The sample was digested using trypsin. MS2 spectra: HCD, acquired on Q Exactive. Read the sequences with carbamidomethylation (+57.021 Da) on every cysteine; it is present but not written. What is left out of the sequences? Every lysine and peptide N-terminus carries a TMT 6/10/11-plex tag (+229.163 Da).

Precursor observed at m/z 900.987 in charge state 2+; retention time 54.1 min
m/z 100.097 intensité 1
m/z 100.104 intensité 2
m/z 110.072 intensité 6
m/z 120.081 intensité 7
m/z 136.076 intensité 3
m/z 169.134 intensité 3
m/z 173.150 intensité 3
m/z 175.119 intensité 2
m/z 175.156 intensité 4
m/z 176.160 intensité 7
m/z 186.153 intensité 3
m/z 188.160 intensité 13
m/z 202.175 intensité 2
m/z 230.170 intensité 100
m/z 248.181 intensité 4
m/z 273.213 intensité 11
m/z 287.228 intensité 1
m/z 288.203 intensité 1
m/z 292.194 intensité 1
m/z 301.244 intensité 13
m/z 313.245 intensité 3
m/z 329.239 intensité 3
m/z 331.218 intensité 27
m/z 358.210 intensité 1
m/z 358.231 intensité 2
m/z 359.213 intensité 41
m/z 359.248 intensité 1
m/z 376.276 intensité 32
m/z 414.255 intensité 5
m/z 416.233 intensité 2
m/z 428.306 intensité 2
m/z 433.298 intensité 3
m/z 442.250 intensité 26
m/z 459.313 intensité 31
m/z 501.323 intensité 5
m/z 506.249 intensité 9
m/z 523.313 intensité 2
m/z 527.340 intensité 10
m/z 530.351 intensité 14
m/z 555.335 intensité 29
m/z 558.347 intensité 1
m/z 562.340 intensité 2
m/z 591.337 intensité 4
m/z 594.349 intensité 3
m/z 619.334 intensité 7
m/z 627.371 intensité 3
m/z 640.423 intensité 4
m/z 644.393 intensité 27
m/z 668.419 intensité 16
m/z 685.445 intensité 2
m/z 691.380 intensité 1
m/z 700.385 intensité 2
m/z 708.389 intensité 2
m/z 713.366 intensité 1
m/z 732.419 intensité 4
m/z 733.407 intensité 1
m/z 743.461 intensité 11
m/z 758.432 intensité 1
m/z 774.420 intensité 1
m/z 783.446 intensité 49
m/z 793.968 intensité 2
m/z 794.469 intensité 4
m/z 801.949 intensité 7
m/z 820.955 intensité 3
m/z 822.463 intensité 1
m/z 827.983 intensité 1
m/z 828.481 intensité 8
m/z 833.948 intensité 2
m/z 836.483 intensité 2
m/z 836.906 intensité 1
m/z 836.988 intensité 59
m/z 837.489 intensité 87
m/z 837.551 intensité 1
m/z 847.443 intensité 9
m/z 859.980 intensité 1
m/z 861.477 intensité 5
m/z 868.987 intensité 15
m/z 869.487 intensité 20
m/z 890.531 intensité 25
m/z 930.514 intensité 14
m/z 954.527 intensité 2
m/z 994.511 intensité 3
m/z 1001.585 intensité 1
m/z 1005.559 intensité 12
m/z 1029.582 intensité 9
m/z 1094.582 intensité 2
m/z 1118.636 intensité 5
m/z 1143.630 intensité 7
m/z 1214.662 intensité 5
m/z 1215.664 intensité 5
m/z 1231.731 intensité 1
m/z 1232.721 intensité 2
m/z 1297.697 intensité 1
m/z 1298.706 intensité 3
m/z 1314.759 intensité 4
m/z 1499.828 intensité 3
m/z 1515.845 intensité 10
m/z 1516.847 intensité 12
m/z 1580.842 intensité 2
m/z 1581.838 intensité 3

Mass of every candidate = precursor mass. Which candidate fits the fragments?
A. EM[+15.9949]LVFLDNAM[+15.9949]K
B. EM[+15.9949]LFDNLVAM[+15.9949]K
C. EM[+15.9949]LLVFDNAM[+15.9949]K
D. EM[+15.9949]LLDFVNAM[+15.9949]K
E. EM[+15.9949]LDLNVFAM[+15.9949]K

D fits best. The number of matched b and y ions is 7 for A, 6 for B, 8 for C, 11 for D and 8 for E.

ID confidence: 99%
Labelled peaks:
m/z 120.081: Imm-F
m/z 230.170: intact tag
m/z 331.218: a1
m/z 359.213: b1
m/z 359.248: y1-NH3
m/z 376.276: y1
m/z 442.250: b2-CH4SO
m/z 459.313: y2-CH4SO
m/z 506.249: b2
m/z 523.313: y2
m/z 530.351: y3-CH4SO
m/z 555.335: b3-CH4SO
m/z 591.337: a3
m/z 594.349: y3
m/z 619.334: b3
m/z 644.393: y4-CH4SO
m/z 668.419: b4-CH4SO
m/z 708.389: y4
m/z 713.366: y10-NH3^2
m/z 732.419: b4
m/z 743.461: y5-CH4SO
m/z 783.446: b5-CH4SO
m/z 847.443: b5
m/z 868.987: parent-CH4SO^2
m/z 869.487: parent-CH4SO^2 iso1
m/z 890.531: y6-CH4SO
m/z 930.514: b6-CH4SO
m/z 954.527: y6
m/z 994.511: b6
m/z 1005.559: y7-CH4SO
m/z 1029.582: b7-CH4SO
m/z 1118.636: y8-CH4SO
m/z 1143.630: b8-CH4SO
m/z 1214.662: b9-CH4SO
m/z 1215.664: b9-CH4SO iso1
m/z 1231.731: y9-CH4SO